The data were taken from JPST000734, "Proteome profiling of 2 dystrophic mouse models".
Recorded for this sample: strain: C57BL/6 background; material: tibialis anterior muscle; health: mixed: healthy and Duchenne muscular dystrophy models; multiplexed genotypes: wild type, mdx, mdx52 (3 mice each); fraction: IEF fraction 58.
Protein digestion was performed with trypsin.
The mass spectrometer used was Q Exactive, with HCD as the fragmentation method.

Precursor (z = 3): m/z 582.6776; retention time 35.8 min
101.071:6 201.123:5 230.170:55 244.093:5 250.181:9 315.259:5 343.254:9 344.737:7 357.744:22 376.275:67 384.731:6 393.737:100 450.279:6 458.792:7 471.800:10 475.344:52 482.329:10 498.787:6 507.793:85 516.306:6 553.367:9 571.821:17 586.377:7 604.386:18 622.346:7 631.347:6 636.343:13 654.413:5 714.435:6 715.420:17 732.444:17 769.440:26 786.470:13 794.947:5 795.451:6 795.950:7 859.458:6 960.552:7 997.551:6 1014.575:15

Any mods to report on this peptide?
Yes, it bears a TMT 6/10/11-plex tag on the N-terminus and a TMT 6/10/11-plex tag on K11.

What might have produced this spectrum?
1) [+229.1629]-LRATDLDQEVK[+229.1629] - 99%

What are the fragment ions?
376.275 (y1), 475.344 (y2), 604.386 (y3), 732.444 (y4), 960.552 (y6), 343.254 (b1), 250.181 (b2^2+), 786.470 (b5), 393.737 (b5^2+), 450.279 (b6^2+), 1014.575 (b7), 507.793 (b7^2+), 571.821 (b8^2+), 636.343 (b9^2+), 586.377 (y3-H2O), 714.435 (y4-H2O), 715.420 (y4-NH3), 482.329 (b2-NH3), 553.367 (b3-NH3), 654.413 (b4-NH3), 769.440 (b5-NH3), 384.731 (b5-H2O^2+), 997.551 (b7-NH3), 498.787 (b7-H2O^2+), 315.259 (a1), 244.093 (int(DQ)), 101.071 (Imm-Q), 230.170 (intact tag)

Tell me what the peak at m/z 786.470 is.
The m/z 786.470 peak is b5, meaning the first 5 residues (LRATD), charge 1+.

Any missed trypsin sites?
1 missed, following R2.

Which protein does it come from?
Cullin-associated NEDD8-dissociated protein 2 (Cand2, Q6ZQ73), residues 577 to 587.

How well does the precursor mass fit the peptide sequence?
Error in ppm: +1.2 (calculated m/z 582.6769).